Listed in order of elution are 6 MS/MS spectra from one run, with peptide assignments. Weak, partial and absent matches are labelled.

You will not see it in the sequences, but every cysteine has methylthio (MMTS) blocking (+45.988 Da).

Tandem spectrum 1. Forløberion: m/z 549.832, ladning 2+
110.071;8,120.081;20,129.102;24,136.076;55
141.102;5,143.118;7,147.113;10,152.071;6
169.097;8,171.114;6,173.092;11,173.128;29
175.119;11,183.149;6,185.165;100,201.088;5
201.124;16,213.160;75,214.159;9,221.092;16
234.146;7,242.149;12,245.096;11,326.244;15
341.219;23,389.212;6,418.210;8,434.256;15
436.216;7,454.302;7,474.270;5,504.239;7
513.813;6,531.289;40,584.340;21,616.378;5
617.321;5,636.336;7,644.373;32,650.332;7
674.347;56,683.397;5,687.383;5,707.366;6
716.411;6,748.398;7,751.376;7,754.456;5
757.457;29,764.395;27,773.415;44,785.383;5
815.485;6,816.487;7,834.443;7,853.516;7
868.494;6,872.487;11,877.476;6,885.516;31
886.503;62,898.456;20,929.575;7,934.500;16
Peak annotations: y1-H2O (129.102), y1 (147.113), a2 (185.165), b2 (213.160), b3 (326.244), y4 (389.212), y5 (504.239), y6 (617.321), y7 (674.347), y8 (773.415), y9-H2O (868.494), y9 (886.503)
Rank 1: VIIVGLDNAGK - 99%
Mods: none | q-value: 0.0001 | Neutral mass: 1097.649 Da

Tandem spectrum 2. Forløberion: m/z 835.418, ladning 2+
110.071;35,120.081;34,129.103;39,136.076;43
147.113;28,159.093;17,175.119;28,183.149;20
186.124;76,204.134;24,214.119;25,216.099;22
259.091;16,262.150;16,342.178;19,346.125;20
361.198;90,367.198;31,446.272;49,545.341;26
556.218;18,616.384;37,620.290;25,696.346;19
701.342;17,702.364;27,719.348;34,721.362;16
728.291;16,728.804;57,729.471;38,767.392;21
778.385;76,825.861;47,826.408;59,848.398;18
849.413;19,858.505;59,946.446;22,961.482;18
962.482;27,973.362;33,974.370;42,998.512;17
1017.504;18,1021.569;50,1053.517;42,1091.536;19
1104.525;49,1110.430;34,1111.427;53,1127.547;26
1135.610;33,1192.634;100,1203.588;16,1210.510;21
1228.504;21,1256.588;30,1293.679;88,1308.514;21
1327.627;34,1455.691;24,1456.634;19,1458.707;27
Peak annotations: imm F (120.081), y1 (175.119), y6-NH3 (721.362), p-H2O^2 (826.408), y9 (1053.517)
Rank 1: QFQNVSEVEFSSIR - 60% or another sequence or form - 40%
Neutral mass: 1668.821 Da
Likely also present: YSQTGNYELAVALSR (2+), giving y2 (262.150), y4 (446.272), y5 (545.341), y8 (858.505), y9 (1021.569), y10 (1135.610), y11 (1192.634), y12 (1293.679)

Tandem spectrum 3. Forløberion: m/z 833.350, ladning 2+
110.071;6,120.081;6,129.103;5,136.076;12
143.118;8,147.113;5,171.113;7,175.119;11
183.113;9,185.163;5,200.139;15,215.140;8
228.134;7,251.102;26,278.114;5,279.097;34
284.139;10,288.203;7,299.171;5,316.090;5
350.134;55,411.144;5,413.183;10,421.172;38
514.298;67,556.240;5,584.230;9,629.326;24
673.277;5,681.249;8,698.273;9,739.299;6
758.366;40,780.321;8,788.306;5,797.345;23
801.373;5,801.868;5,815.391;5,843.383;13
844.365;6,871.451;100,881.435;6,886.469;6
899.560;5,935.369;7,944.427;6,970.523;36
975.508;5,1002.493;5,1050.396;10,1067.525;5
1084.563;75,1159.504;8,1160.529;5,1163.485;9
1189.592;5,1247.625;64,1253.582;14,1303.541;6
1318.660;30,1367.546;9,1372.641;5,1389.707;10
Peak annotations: imm F (120.081), imm Y (136.076), a2 (143.118), b2 (171.113), y1 (175.119), b3 (299.171), y3 (411.144), y5 (673.277), y12-H2O^2 (739.299), y6 (788.306), y7 (935.369), y8 (1050.396), y9 (1163.485), y11-CH4SO (1303.541), y11 (1367.546)
Rank 1: AVQGM[Oxidation]LDFDYVCSR - 90%
Mods: oxidation on M5 | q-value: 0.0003 | From protein: ATP-citrate synthase (Acly, P16638) | Neutral mass: 1664.685 Da

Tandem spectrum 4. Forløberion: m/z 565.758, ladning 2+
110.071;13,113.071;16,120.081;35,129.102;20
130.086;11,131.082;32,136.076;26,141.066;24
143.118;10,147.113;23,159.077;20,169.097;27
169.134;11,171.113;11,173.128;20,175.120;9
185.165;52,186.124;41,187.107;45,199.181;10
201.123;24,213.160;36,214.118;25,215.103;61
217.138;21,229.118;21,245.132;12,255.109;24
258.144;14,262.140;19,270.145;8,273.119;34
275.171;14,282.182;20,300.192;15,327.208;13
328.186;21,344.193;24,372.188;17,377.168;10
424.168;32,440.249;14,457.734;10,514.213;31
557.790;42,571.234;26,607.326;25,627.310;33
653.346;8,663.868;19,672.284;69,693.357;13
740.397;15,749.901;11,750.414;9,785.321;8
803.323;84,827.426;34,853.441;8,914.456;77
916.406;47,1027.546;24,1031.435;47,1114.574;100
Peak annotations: imm F (120.081), y1-H2O (129.102), y1-NH3 (130.086), y1 (147.113), a2 (187.107), b2 (215.103), y2-NH3 (258.144), y2 (275.171), a3 (300.192), b3 (328.186), y3 (424.168), y4 (571.234), y5 (672.284), y6-H2O (785.321), y6 (803.323), y7 (916.406), y8 (1031.435)
Rank 1: VDIMTFCQK - 99%
Mods: only the fixed ones | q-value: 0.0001 | Neutral mass: 1129.501 Da

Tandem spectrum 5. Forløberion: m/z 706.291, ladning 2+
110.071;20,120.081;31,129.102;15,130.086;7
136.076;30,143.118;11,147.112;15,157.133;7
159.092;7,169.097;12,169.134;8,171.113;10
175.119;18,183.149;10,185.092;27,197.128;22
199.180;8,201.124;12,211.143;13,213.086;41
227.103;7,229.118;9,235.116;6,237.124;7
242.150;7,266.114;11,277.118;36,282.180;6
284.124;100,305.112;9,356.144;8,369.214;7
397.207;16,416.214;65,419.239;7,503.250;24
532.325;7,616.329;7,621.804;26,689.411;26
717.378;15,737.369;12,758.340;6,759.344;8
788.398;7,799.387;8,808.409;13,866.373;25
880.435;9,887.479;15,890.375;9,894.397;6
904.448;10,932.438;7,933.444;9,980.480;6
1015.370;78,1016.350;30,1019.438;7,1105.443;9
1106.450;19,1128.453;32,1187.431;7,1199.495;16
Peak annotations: y1-H2O (129.102), y1-NH3 (130.086), y1 (147.112), internal PA (169.097), a2 (185.092), internal LS (201.124), b2 (213.086), b3-H2O (266.114), internal PAL (282.180), b3 (284.124), a4 (369.214), b4 (397.207), y4 (416.214), y5 (503.250), y6 (616.329), y7 (717.378), y8 (866.373), y9 (1015.370), y10 (1128.453), y11 (1199.495)
Rank 1: DPALCCTLSPGDK - 99%
Mods: only the fixed ones | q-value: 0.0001 | From protein: Extracellular matrix protein 1 (Ecm1, Q62894) | Neutral mass: 1410.567 Da

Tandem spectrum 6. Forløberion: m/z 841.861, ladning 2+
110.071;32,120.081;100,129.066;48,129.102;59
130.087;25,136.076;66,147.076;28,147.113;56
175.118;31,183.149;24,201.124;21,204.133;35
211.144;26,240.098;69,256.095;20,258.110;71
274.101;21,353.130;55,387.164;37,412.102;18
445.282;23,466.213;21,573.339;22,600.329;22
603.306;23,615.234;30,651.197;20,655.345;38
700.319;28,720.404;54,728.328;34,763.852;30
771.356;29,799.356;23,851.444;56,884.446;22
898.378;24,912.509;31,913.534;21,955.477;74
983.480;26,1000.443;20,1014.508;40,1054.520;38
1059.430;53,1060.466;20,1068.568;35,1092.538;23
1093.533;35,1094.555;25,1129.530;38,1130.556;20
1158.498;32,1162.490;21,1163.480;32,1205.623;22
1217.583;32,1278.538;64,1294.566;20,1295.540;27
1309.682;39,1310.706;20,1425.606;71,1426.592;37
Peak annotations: imm F (120.081), y1-H2O (129.102), y1-NH3 (130.087), imm Y (136.076), y1 (147.113), b2-H2O (240.098), b2 (258.110), b3-H2O (387.164), internal FCD (412.102), y4 (445.282), y5 (573.339), b5-H2O (651.197), y6 (720.404), y7 (851.444), y8 (1014.508), y9 (1129.530), y10 (1278.538), y11 (1425.606)
Rank 1: EQFCDYMFQQAVK - 99%
Mods: only the fixed ones | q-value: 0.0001 | From protein: Protein pelota homolog (Pelo, Q5XIP1) | Neutral mass: 1681.707 Da

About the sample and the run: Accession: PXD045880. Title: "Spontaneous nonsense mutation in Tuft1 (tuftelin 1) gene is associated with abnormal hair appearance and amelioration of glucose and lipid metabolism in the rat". The specimen is from Rattus norvegicus. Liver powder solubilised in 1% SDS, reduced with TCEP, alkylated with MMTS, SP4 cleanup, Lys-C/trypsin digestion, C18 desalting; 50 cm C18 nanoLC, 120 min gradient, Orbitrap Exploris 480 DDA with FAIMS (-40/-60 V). Experimental condition: strain: BXH6 recombinant inbred; material: liver; genotype: Tuft1 nonsense mutant. Digestion enzyme: trypsin. Instrument: Orbitrap Exploris 480; fragmentation: HCD.